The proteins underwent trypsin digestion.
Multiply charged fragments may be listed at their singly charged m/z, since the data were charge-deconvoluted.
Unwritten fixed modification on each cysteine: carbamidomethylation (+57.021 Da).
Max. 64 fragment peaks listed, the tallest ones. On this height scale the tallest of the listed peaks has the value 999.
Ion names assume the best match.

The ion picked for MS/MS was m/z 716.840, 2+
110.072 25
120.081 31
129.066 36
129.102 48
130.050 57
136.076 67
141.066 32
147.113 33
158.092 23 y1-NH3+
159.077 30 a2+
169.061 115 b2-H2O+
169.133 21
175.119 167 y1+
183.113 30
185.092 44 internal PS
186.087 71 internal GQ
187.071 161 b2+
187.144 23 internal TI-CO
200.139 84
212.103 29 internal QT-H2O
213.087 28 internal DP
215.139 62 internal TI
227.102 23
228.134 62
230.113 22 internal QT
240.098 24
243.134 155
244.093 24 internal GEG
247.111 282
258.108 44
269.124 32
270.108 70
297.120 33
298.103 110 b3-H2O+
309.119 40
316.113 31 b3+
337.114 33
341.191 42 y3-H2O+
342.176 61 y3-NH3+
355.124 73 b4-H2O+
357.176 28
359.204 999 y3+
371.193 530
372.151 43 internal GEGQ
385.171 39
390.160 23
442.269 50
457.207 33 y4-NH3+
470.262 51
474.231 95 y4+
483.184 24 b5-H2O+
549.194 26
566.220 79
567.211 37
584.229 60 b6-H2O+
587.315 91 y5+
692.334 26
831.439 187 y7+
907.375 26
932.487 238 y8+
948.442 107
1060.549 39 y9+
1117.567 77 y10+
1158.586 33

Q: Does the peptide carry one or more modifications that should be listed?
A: No, nothing to report.

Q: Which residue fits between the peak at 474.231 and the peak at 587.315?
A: The observed gap, 113.084, agrees with the residue mass of leucine or isoleucine (L/I), 113.084.

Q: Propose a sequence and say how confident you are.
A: EGEGQTIMLDPSR
Posterior probability: 0.99

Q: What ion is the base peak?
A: The peak at m/z 359.204 belongs to y3+, i.e. the last 3 residues (PSR), charge 1+.

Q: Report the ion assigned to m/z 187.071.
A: The ion b2+ gives the peak at m/z 187.071; it corresponds to the first 2 residues (EG), charge 1+.